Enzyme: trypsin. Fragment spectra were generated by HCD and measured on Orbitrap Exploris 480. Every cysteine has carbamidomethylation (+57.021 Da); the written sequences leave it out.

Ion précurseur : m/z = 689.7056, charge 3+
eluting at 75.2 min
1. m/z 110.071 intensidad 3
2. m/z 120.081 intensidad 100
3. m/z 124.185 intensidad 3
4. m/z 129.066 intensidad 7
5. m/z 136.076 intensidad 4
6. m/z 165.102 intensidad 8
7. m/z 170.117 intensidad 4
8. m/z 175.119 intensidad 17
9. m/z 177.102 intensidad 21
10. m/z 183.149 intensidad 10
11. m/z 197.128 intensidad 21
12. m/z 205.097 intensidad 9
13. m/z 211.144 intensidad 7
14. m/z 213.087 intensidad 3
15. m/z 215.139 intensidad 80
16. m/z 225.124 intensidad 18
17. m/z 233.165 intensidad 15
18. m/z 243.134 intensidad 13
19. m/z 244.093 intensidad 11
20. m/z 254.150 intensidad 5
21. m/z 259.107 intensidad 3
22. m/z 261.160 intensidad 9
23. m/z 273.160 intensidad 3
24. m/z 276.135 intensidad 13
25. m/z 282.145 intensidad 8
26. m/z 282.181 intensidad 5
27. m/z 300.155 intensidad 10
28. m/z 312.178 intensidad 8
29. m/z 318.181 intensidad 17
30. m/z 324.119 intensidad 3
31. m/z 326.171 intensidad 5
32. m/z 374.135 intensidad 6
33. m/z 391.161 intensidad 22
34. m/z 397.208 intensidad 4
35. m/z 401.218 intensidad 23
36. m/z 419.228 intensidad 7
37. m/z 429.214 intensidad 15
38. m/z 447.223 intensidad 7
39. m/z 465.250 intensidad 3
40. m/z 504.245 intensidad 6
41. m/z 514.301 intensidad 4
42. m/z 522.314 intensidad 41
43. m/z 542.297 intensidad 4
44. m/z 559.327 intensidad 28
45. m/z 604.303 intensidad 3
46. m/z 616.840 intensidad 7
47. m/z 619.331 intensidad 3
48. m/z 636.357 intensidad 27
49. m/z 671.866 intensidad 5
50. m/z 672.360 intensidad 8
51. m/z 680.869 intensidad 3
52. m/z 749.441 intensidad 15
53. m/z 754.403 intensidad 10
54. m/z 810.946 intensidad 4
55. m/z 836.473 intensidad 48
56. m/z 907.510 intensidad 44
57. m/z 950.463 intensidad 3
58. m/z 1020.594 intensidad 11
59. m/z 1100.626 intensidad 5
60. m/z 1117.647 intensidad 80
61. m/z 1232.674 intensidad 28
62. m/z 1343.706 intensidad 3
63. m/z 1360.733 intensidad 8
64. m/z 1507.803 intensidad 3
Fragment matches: 175.119 (y1 +R) | 312.178 (y2 +H) | 522.314 (y4 +PL) | 636.357 (y5 +N) | 749.441 (y6 +L) | 836.473 (y7 +S) | 907.510 (y8 +A) | 1020.594 (y9 +L) | 1117.647 (y10 +P) | 559.327 (y10^2) | 1232.674 (y11 +D) | 616.840 (y11^2) | 1360.733 (y12 +Q) | 680.869 (y12^2) | 1507.803 (y13 +F) | 754.403 (y13^2) | 810.946 (y14^2 +I) | 243.134 (b2 +EI) | 300.155 (b3 +G) | 447.223 (b4 +F) | 950.463 (b8) | 619.331 (y5-NH3) | 1100.626 (y10-NH3) | 1343.706 (y12-NH3) | 671.866 (y12-H2O^2) | 672.360 (y12-NH3^2) | 225.124 (b2-H2O) | 282.145 (b3-H2O) | 429.214 (b4-H2O) | 542.297 (b5-H2O) | 215.139 (a2) | 419.228 (a4) | 177.102 (int(GF-CO)) | 183.149 (int(PL-CO)) | 205.097 (int(GF)) | 211.144 (int(PL)) | 213.087 (int(DP)) | 233.165 (int(FI-CO)) | 244.093 (int(QD)) | 261.160 (int(FI)) | 276.135 (int(FQ)) | 282.181 (int(PLA)) | 318.181 (int(IGF)) | 326.171 (int(DPL)) | 391.161 (int(FQD)) | 397.208 (int(DPLA)) | 465.250 (int(GFIF)) | 504.245 (int(IFQD)) | 110.071 (imm(H)) | 120.081 (imm(F))
Candidate peptides:
- EIGFIFQDPLASLNPLHR	0.99
Modified residues: none; Chemical formula: C96H147N25O26; Calculated mass: 2066.0949 Da; Error: +0.0 ppm; Matched intensity: 89%; Bonds covered: 15 of 17; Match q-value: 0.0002; Neutral mass: 2066.095 Da; Order not fixed by the main ion series: E1-I2, P15-L16